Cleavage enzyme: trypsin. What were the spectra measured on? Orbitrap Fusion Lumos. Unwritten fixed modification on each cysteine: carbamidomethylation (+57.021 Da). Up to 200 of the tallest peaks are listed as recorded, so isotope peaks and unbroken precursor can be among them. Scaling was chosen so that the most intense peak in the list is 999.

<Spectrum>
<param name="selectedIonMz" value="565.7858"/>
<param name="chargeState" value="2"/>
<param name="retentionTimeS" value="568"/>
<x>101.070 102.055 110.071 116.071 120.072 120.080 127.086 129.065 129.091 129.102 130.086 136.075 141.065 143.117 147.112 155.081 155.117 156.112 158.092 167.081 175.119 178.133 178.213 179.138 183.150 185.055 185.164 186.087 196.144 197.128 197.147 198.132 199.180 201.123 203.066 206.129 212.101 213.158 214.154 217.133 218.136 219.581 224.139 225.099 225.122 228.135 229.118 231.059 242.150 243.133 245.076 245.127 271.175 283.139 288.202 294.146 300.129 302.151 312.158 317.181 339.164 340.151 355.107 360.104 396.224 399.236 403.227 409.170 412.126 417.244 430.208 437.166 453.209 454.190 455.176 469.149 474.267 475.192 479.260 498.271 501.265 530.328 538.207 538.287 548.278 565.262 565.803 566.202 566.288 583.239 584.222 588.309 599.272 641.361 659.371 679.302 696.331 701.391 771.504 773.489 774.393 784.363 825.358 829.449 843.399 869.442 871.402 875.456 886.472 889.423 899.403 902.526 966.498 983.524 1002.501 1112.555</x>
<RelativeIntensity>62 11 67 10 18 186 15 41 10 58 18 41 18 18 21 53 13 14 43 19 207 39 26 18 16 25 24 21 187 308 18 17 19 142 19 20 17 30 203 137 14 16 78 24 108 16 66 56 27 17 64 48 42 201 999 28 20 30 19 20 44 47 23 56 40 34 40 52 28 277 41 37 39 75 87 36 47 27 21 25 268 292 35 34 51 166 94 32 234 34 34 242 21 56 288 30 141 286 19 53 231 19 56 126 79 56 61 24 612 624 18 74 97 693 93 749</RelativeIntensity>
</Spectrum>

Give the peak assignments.
- a1, 101.07
- immonium E, 102.06
- y1-NH3, 158.09
- y1, 175.12
- int(LD-CO), 201.12
- int(DD-CO), 203.07
- a2, 214.15
- b2-H2O, 224.14
- b2-NH3, 225.12
- int(LD), 229.12
- int(DD), 231.06
- b2, 242.15
- int(EI), 243.13
- int(DE), 245.08
- y2-NH3, 271.18
- y2, 288.20
- b3-H2O, 339.16
- b3-NH3, 340.15
- int(DDE), 360.10
- y3-H2O, 399.24
- y3, 417.24
- b4-H2O, 454.19
- b4-NH3, 455.18
- y4, 530.33
- b5-H2O, 583.24
- b5-NH3, 584.22
- y5-H2O, 641.36
- y5, 659.37
- y6, 774.39
- b7-H2O, 825.36
- y7, 889.42
- y8, 1002.50

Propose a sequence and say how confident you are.
QLDDEIELR
Confidence: 0.99
Other contenders: n/a

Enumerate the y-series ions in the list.
y1, y2, y3, y4, y5, y6, y7 and y8.

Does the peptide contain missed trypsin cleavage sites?
No.

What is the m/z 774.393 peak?
The m/z 774.393 peak is y6, meaning the last 6 residues (DEIELR), charge 1+.

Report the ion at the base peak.
The identity of the m/z 288.202 peak is y2: the last 2 residues (LR), charge 1+.